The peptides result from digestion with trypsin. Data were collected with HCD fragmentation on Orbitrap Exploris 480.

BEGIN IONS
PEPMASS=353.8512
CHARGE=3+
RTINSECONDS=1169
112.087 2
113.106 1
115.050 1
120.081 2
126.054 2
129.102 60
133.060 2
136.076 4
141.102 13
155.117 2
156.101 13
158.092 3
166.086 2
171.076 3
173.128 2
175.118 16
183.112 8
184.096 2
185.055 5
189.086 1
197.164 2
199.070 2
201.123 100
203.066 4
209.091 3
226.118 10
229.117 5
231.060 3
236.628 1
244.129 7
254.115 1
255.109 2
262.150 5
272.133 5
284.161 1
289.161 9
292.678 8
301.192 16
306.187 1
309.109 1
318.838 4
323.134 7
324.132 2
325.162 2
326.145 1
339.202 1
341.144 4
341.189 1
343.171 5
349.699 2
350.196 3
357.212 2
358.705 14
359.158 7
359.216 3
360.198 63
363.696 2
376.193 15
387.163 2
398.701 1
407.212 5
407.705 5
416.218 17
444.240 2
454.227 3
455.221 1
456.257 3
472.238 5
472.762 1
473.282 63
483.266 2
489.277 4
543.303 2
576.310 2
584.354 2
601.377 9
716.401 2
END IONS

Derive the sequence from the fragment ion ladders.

The precursor, m/z 353.8512 with charge state 3+, has neutral mass 1058.532 Da.

From the C-terminus, the y series, with water plus one proton (19.018) as its origin:
y1 175.118: +156.100 = R
y2 289.161: +114.043 = N
y3 360.198: +71.037 = A
y4 473.282: +113.084 = L/I
y5 601.377: +128.095 = K
y6 716.401: +115.024 = D
The gap from the last y ion to the whole peptide (MH+) is 343.14, which corresponds to a gap that this step does not resolve

From these steps alone: [343.14]DKLANR. Any L could be I.

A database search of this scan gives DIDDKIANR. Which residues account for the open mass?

DID accounts for the 343.14 gap (calc. 343.138).
Peptide mass: 1058.536 Da (calculated).

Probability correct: 99%
What each peak is: 112.087 R-NH3 immonium | 158.092 y1-NH3 | 175.118 y1 | 201.123 a2 | 203.066 int. DD-CO | 229.117 b2 | 231.060 int. DD | 244.129 int. DK | 272.133 y2-NH3 | 289.161 y2 | 292.678 y5-NH3²⁺ | 301.192 y5²⁺ | 343.171 y3-NH3 | 349.699 y6-H2O²⁺ | 350.196 y6-NH3²⁺ | 357.212 int. DKI | 358.705 y6²⁺ | 359.158 int. DDK | 360.198 y3 | 407.212 y7-H2O²⁺ | 407.705 y7-NH3²⁺ | 416.218 y7²⁺ | 456.257 y4-NH3 | 472.238 int. IDDK | 472.762 y8²⁺ | 473.282 y4 | 584.354 y5-NH3 | 601.377 y5 | 716.401 y6